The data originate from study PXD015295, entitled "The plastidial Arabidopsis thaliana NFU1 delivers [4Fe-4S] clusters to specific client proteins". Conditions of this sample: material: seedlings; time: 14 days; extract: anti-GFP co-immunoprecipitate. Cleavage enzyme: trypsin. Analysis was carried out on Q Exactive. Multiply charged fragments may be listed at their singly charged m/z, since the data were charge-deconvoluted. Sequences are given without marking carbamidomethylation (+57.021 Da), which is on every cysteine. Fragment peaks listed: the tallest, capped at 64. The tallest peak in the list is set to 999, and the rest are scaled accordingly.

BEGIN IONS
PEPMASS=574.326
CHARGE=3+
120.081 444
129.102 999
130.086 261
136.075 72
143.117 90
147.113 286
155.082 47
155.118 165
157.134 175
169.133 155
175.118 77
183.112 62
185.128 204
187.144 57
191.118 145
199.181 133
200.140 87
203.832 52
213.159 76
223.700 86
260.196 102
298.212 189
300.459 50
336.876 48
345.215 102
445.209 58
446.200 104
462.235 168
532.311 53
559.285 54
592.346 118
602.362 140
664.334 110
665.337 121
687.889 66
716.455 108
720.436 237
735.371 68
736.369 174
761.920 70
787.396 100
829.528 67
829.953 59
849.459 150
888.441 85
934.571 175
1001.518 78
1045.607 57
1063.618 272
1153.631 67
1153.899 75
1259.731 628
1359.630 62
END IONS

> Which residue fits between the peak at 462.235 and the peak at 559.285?
The difference is 97.050, which corresponds to proline (P), residue mass 97.053.

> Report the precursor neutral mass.
Subtract 1.00728 from the m/z and multiply the result by 3: 1719.956 Da.

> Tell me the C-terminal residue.
Lysine [K].

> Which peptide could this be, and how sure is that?
KAFDPVETIKQGFIK
Est. probability: 99%

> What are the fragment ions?
ion	m/z
imm. F	120.081
y1-18	129.102
y1-17	130.086
y1	147.113
b2-17	183.112
b2	200.140
y2	260.196
b4-17	445.209
b4	462.235
y9^2	532.311
b5	559.285
y5	592.346
y12^2	687.889
y6	720.436
b7	787.396
b8	888.441
y8	934.571
b9	1001.518
y9-18	1045.607
y9	1063.618
y11	1259.731

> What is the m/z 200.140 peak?
That peak, m/z 200.140, is b2: the first 2 residues (KA), charge 1+.

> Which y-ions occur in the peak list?
y1, y2, y5, y6, y8, y9, y11 and y12.

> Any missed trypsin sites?
No cut occurred after K1 and K10, so the count is 2.